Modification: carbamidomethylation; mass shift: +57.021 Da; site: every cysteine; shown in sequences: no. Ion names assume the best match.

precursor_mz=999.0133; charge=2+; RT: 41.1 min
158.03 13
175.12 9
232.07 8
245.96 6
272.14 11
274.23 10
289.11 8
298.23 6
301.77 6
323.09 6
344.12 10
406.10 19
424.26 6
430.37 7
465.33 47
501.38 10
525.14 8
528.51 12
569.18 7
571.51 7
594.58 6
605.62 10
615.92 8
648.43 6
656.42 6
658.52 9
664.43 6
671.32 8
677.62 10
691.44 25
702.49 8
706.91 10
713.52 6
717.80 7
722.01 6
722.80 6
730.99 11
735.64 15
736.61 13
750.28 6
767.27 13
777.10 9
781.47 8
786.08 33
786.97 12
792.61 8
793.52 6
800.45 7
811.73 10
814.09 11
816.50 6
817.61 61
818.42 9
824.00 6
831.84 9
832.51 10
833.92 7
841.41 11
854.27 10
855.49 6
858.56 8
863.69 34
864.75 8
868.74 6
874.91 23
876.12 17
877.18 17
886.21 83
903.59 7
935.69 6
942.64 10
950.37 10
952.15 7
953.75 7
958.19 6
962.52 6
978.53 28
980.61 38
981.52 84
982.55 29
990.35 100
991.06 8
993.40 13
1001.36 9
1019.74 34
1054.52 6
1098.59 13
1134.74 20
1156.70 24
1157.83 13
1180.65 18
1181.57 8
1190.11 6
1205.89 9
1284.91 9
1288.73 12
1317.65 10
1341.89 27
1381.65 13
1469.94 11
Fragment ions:
- y1 +R, 175.12
- y3 +CA, 406.10
- y6 +ATL, 691.44
- y7 +T, 792.61
- y8 +A, 863.69
- y9 +V, 962.52
- y10 +G, 1019.74
- y11 +H, 1156.70
- y12 +Q, 1284.91
- y13 +G, 1341.89
- y14(2+) +A, 706.91
- y15 +G, 1469.94
- y15(2+), 735.64
- y16(2+) +T, 786.08
- y18(2+) +AE, 886.21
- y19(2+) +I, 942.64
- b3 +IIA, 298.23
- b5 +ET, 528.51
- b7 +GA, 656.42
- b8 +G, 713.52
- b9 +Q, 841.41
- b10 +H, 978.53
- b12 +GV, 1134.74
- b13 +A, 1205.89
- b14-H2O, 1288.73
- y4-H2O or y10-H2O(2+), 501.38
- prec-H2O(2+), 990.35
- y8 13C, 864.75
- y11 13C, 1157.83
Peptide matches:
#1 IIAETGAGQHGVATATLCAR: very strong
Mods: only the fixed ones
Chemical formula: C83H141N27O28S
Calculated mass: 1996.0160 Da
Mass error: -2.0 ppm
Intensity explained: 41%
Backbone bonds with an ion: 16 of 19
From protein: Tryptophan synthase beta chain (trpB, B7L1H4)
Residues: 125-144
Neutral mass: 1996.012 Da
Stretches of unproven order: A15-L17, C18-A19

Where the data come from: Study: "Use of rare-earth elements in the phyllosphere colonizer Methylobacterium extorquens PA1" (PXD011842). Taxon: Methylorubrum extorquens PA1. The sample: strain: PA1; material: bacterial cells. The digest was prepared with trypsin. Measured on Orbitrap Fusion (HCD). The fragment scans are low resolution (about ±0.5 m/z).